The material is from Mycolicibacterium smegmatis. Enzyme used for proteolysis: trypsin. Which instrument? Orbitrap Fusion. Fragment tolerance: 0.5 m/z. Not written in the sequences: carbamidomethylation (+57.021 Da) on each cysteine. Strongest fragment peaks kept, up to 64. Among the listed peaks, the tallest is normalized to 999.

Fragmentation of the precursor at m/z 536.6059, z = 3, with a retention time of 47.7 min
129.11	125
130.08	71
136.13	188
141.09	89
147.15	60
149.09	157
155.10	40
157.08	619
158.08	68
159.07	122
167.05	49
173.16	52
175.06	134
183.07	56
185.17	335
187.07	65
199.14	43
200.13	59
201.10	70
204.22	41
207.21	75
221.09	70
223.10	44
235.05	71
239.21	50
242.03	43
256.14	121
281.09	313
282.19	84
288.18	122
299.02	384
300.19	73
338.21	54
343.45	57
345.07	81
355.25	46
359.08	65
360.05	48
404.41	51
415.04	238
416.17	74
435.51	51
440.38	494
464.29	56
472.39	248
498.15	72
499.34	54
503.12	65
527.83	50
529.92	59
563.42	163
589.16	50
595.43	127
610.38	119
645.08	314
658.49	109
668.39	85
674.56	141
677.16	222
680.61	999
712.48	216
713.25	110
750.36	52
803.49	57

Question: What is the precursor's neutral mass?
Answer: Mass (neutral) 1606.796 Da, computed as (m/z − 1.00728) × 3.

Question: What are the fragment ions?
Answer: 175.06 -> y1+ +R; 674.56 -> y6+; 472.39 -> y8++ +LR; 529.92 -> y9++ +D; 677.16 -> y11++ +YM; 712.48 -> y12++ +A; 185.17 -> b2+ +AL; 256.14 -> b3+ +A; 157.08 -> a2+ or y1-H2O+; 595.43 -> y10++ or b11++; 136.13 -> Imm-Y

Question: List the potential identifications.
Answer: ALAYMDLRPGTPM(+15.99)R
Reliability: 95%
Other candidates: n/a

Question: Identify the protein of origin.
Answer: 3-isopropylmalate dehydratase large subunit (leuC, A0QUY9), residues 336 to 349.

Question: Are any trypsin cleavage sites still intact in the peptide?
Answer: Zero missed sites.

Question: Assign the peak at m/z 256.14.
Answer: At m/z 256.14 the ion is b3+, which denotes the first 3 residues (ALA), charge 1+.